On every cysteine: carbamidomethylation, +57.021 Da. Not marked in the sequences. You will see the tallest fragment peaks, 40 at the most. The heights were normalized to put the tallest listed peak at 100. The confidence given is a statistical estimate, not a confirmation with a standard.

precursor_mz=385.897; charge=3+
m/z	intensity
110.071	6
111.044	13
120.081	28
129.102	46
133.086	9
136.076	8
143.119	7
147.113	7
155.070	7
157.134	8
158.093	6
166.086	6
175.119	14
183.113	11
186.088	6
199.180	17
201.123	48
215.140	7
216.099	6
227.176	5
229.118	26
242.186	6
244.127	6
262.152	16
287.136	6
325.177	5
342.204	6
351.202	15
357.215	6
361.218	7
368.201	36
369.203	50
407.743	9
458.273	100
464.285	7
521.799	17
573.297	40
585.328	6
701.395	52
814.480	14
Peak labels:
175.119 → y1
262.152 → y2
361.218 → y3
458.273 → y4
573.297 → y5
701.395 → y6
351.202 → y6++
814.480 → y7
407.743 → y7++
464.285 → y8++
521.799 → y9++
229.118 → b2
342.204 → b3
158.093 → y1-NH3
201.123 → a2
199.180 → int II-CO
227.176 → int II
242.186 → int IK
357.215 → int IKD
Match: LDIIKDPVSR
Reliability: 99%
Competing matches: none close
Formula: C51H90N14O16 | Theoretical neutral mass: 1154.6659 Da | Share of listed intensity explained: 59% | Cleavages seen: 9 of 9 | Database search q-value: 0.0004 | Neutral mass: 1154.669 Da | Peptide ends: one end was not made by the enzyme | Order not fixed by the main ion series: none

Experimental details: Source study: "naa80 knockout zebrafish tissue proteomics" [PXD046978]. The biological material was derived from Danio rerio. Experimental condition: material: gut; genotype: wild type. Proteolysis was carried out with trypsin. Spectra from Orbitrap Exploris 480, fragmentation method HCD.